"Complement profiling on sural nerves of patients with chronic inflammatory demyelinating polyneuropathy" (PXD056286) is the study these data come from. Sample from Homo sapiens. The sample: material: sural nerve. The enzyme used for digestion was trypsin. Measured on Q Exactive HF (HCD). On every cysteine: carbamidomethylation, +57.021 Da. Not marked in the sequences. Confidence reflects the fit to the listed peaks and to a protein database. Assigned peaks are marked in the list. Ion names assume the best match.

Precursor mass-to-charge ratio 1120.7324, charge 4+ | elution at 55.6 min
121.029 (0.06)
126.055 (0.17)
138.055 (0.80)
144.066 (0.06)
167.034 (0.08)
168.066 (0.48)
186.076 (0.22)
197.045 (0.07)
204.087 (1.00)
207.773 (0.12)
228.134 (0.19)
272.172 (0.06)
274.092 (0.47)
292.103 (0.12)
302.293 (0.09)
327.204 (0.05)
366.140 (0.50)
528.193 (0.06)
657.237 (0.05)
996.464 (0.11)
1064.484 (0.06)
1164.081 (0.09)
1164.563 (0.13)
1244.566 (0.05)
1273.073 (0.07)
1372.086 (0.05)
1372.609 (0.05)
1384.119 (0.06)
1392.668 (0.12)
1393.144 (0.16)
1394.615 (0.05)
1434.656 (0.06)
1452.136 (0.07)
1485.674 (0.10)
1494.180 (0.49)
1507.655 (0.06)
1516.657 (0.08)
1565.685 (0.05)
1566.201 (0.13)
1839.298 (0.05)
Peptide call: no reliable match
Neutral mass: 4478.900 Da